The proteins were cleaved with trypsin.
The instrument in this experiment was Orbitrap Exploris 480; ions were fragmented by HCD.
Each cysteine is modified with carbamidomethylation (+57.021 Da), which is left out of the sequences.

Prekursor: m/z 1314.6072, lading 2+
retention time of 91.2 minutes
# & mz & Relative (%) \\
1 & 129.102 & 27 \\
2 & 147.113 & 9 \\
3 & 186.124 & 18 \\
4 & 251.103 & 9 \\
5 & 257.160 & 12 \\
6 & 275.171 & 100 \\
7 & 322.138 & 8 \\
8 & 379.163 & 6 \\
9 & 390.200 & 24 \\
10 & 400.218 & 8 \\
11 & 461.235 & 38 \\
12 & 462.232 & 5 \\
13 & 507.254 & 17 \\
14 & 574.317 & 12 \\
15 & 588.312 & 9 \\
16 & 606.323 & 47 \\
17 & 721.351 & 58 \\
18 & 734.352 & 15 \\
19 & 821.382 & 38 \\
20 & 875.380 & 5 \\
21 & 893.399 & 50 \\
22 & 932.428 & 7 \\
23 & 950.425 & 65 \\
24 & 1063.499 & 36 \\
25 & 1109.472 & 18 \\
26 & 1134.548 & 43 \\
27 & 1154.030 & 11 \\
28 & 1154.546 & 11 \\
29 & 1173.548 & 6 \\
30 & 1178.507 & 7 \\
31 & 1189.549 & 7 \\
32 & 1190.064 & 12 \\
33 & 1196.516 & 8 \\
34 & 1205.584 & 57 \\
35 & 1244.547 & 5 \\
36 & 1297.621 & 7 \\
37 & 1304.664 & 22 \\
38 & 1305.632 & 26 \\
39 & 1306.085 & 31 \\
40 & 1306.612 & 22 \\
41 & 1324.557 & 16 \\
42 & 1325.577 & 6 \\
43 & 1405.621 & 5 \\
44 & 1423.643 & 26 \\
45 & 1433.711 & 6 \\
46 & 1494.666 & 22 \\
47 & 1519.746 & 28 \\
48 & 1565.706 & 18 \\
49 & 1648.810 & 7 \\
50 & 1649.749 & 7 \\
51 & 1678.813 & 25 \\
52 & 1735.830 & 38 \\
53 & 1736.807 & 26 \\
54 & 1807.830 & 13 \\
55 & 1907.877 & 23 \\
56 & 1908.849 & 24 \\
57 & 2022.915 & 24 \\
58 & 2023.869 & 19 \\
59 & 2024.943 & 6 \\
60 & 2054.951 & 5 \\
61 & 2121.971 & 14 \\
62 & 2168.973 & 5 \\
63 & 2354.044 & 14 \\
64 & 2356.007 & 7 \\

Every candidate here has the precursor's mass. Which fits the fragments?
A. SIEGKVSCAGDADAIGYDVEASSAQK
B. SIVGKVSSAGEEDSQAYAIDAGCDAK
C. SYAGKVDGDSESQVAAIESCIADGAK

C, that is, SYAGKVDGDSESQVAAIESCIADGAK. Totals of matched b and y ions: 5 for A, 1 for B and 36 for C.

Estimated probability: 99%
Labelled peaks: 275.171 (y3), 950.425 (y9), 721.351 (b7), 1205.584 (y12), 893.399 (b9), 606.323 (b6), 1134.548 (y11), 461.235 (y5), 1735.830 (y17), 821.382 (y8), 1063.499 (y10), 1306.085 (precursor-NH3^2), 1519.746 (y15), 129.102 (y1-H2O), 1423.643 (b14), 1678.813 (b17), 2022.915 (y20), 390.200 (y4), 1907.877 (y19), 1304.664 (y13), 1494.666 (b15), 1565.706 (b16), 1109.472 (b11), 186.124 (int. GK), 507.254 (b5), 1324.557 (b13), 734.352 (y7), 2354.044 (b23), 2121.971 (y21), 1807.830 (b18), 574.317 (y6), 257.160 (y3-H2O), 1154.030 (y23^2), 147.113 (y1), 251.103 (b2), 588.312 (b6-H2O), 1196.516 (b12), 322.138 (b3), 400.218 (int. GKVD), 1178.507 (b12-H2O), 1189.549 (y24^2), 932.428 (y9-H2O), 1648.810 (y16), 379.163 (b4), 875.380 (b9-H2O), 1405.621 (b14-H2O)